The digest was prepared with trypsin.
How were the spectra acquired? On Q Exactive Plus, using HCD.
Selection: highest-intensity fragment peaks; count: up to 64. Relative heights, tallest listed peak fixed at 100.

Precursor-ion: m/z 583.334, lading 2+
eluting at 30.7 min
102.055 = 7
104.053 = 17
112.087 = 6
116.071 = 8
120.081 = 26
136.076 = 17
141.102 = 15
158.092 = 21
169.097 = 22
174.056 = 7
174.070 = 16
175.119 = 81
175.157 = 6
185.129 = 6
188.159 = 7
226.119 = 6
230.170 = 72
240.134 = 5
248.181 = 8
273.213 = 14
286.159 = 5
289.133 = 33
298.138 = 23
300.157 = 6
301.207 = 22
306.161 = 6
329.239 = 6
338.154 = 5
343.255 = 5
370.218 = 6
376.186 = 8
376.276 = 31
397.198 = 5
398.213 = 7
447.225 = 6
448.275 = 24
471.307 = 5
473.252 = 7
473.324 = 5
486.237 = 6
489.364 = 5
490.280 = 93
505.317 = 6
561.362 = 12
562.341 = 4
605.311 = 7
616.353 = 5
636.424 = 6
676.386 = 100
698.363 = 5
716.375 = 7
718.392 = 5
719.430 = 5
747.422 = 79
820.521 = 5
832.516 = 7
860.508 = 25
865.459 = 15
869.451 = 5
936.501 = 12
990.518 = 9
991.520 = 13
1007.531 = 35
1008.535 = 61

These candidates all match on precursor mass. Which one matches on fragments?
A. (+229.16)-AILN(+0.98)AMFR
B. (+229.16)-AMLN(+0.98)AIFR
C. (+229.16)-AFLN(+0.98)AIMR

Candidate C. Matched b and y ions: 3 for A, 3 for B and 12 for C.

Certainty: firm
Identified fragments: {"104.05": "imm M", "112.09": "imm R-NH3", "120.08": "imm F", "158.09": "y1-NH3", "175.12": "y1", "185.13": "AI internal", "230.17": "whole tag", "273.21": "a1", "289.13": "y2-NH3", "300.16": "LN(+0.98)A internal", "301.21": "b1", "306.16": "y2", "376.19": "FLN(+0.98) internal", "447.23": "FLN(+0.98)A internal", "448.28": "b2", "473.25": "y4-NH3", "490.28": "y4", "561.36": "b3", "605.31": "y5", "676.39": "b4", "718.39": "y6", "719.43": "a5", "747.42": "b5", "832.52": "a6", "860.51": "b6", "865.46": "y7"}